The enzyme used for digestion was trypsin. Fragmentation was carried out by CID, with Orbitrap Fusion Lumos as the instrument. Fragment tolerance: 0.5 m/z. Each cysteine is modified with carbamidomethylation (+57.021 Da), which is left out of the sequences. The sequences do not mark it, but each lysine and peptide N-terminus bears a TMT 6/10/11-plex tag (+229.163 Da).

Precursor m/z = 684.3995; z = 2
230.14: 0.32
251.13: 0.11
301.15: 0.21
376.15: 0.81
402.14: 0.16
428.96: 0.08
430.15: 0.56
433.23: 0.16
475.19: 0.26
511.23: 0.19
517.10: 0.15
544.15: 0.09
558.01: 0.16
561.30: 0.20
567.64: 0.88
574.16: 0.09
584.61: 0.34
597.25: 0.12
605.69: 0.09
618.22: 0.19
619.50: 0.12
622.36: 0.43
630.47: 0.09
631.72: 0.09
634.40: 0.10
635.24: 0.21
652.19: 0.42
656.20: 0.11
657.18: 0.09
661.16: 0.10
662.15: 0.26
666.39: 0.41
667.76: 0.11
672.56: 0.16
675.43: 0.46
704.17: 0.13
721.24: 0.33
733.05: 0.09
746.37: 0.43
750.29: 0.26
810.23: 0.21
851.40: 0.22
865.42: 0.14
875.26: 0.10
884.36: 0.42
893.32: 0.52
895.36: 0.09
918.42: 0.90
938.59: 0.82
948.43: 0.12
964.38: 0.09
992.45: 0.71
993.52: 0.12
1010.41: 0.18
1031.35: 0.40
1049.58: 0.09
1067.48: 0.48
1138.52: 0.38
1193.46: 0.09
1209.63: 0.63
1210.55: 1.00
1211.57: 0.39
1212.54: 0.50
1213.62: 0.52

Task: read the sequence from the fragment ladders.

The precursor at m/z 684.3995, charge 2+, has a neutral mass of 1366.784 Da.

y ladder, read from the C-terminal end, beginning with water plus a proton (19.018):
y1 376.15: +357.13 = K(+229.16)
y2 475.19: +99.04 = V
y3 622.36: +147.17 = F
y4 750.29: +127.93 = Q
y5 851.40: +101.11 = T
y6 938.59: +87.19 = S
y7 1067.48: +128.89 = E
Step from the final y ion to the whole peptide (MH+): 300.31 = A with the terminal +229.16

b series, read from the N-terminus, beginning at a proton (1.007):
b1 301.15: +300.14 = A with the terminal +229.16
b2 430.15: +129.00 = E
b3 517.10: +86.95 = S
b4 618.22: +101.12 = T
b5 746.37: +128.15 = Q
b6 893.32: +146.95 = F
b7 992.45: +99.13 = V
How far from the last b ion to MH+ minus water? 357.33 = K(+229.16)

Match: AESTQFVK, calculated mass 1366.786 Da.

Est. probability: 0.99
Fragment ions:
- y6, 938.59
- y1, 376.15
- b7, 992.45
- b2, 430.15
- b6, 893.32
- y7, 1067.48
- precursor-H2O²⁺, 675.43
- b5, 746.37
- y3, 622.36
- y2, 475.19
- y4, 750.29
- y5, 851.40
- b1, 301.15
- b4, 618.22
- a2, 402.14
- b3, 517.10
- a6, 865.42
- b7+i, 993.52